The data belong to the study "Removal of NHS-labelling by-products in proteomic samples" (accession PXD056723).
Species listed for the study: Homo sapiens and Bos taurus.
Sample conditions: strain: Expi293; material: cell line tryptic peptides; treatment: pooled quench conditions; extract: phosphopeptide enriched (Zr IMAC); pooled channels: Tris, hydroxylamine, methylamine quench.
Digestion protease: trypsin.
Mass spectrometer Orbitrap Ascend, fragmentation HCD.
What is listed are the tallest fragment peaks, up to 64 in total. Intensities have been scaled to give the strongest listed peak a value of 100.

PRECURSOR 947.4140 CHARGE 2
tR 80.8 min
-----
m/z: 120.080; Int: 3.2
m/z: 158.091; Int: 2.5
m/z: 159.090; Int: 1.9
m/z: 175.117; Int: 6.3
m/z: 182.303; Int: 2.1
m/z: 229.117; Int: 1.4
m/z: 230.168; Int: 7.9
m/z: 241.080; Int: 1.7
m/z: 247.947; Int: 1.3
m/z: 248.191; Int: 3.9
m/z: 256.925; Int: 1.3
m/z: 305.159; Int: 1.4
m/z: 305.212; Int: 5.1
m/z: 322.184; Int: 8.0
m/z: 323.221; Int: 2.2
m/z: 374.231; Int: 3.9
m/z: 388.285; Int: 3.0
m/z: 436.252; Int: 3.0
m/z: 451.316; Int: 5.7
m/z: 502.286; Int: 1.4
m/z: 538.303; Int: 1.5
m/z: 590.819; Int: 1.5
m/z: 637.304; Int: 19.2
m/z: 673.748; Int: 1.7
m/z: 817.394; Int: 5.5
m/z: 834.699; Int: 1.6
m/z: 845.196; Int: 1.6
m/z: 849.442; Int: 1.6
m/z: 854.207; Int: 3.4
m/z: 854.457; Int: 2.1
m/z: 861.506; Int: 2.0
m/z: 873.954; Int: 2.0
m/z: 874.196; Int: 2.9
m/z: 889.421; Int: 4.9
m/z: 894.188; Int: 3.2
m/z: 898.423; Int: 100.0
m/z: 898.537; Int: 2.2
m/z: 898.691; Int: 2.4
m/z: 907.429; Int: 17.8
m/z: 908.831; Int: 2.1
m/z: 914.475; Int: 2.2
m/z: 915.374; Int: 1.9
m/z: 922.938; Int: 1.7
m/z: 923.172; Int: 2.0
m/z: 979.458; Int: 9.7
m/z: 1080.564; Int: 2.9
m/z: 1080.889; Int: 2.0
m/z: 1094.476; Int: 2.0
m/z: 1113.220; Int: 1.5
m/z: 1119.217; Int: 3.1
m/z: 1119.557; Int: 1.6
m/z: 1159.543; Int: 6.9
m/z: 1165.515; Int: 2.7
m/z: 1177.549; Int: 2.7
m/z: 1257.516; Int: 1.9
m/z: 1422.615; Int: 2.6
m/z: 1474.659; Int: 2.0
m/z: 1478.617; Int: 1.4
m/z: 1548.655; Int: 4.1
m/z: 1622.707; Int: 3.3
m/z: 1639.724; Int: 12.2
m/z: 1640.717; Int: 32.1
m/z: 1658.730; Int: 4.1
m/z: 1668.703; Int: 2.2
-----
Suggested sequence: [TMTpro]-S[Phospho]QEADVQDWEFR, probability 99%
Mods: a TMTpro tag on the N-terminus and phosphorylation on S1; Chemical formula: C73[13C]7H118N19[15N]2O30P; Calculated monoisotopic mass: 1892.8267 Da; Protein: 182 kDa tankyrase-1-binding protein (TNKS1BP1, Q9C0C2)
Fragment matches: 120.080: F immonium | 158.091: y1-NH3 | 159.090: W immonium | 175.117: y1 | 305.159: y2-NH3 | 305.212: whole tag | 322.184: y2 | 502.286: b2-H3PO4 | 637.304: y4 | 817.394: b5-H3PO4 | 898.423: parent-H3PO4++ | 915.374: b5 | 979.458: y7 | 1094.476: y8 | 1159.543: b8-H3PO4 | 1165.515: y9 | 1257.516: b8 | 1422.615: y11 | 1474.659: b10-H3PO4